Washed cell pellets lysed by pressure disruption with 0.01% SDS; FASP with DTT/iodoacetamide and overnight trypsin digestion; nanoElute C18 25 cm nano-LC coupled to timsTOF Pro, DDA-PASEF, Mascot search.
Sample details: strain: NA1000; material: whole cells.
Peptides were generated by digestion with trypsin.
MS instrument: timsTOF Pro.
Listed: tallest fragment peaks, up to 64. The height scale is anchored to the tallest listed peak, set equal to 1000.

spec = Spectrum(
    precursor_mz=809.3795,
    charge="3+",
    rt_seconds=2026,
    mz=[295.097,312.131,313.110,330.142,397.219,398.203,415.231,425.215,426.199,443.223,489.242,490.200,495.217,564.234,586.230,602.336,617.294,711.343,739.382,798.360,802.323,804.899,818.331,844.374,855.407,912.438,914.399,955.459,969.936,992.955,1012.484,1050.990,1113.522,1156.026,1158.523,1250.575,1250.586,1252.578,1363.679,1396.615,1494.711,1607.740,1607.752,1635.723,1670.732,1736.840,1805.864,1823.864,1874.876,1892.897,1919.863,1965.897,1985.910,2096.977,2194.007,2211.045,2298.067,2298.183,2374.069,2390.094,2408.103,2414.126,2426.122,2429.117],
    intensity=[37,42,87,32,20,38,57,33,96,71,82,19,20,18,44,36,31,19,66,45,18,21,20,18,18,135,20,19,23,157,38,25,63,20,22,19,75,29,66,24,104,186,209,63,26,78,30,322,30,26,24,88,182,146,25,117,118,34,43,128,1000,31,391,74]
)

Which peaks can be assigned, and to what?
489.242 is y4, 602.336 is y5, 739.382 is y6, 955.459 is y8, 1012.484 is y9, 1113.522 is y10, 1250.586 is y11, 1363.679 is y12, 1494.711 is y13, 1736.840 is y15, 1823.864 is y16, 912.438 is y16 2+, 2096.977 is y18, 2211.045 is y19, 2298.067 is y20, 330.142 is b3, 443.223 is b4, 844.374 is b15 2+, 617.294 is y11-NH3 2+, 1805.864 is y16-H2O, 1965.897 is y17-H2O, 2194.007 is y19-NH3, 312.131 is b3-H2O, 313.110 is b3-NH3, 425.215 is b4-H2O, 426.199 is b4-NH3, 586.230 is b5-NH3, 914.399 is b8-H2O, 1158.523 is b10-H2O, 1396.615 is b12-H2O, 1670.732 is b15-NH3, 1919.863 is b17-H2O, 415.231 is a4, 2426.122 is parent, 490.200 is int(LC(cam)SE)

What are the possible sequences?
1. QSNLC(cam)SEIMLHTGTDHLGQER [99%]

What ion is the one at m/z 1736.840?
Ion: y15. m/z: 1736.840. Corresponds to the last 15 residues (EIMLHTGTDHLGQER), charge 1+.

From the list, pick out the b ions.
b3, b4 and b15.

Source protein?
Ribonucleoside-diphosphate reductase (CCNA_03607, A0A0H3CC10), residues 300 to 320.